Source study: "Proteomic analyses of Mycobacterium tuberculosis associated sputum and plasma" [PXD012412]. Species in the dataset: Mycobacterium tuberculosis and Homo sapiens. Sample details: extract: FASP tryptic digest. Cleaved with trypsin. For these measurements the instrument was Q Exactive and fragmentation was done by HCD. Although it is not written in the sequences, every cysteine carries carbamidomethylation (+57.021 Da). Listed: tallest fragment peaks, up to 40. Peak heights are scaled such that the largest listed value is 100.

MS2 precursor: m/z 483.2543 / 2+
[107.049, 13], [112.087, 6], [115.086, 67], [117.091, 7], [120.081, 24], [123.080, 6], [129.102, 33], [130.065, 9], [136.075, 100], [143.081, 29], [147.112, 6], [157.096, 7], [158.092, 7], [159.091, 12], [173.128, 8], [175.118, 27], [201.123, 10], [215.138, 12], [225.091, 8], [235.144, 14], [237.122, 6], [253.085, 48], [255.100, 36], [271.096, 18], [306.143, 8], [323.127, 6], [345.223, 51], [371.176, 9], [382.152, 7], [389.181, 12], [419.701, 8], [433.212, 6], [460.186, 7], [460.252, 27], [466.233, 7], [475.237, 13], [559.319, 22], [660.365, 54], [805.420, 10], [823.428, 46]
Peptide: (carb)-VYTVDLGR
P(correct): 85%
Modified residues: carbamylation on the N-terminus
Calculated monoisotopic mass: 964.4978 Da
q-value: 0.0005
Source protein: Polymeric immunoglobulin receptor (PIGR, P01833)
Position in protein: 139-146
Organism: Homo sapiens
Precursor neutral mass: 964.494 Da
Residues the ladder does not order: L6-G7
Explained peaks: 136.075 immonium Y, 115.086 a1, 660.365 y6, 345.223 y3, 823.428 y7, 143.081 b1, 175.118 y1, 460.252 y4, 559.319 y5, 389.181 b3-18, 805.420 y7-18, 201.123 TV internal, 306.143 b2, 173.128 TV-28 internal, 158.092 y1-17, 112.087 immonium R-17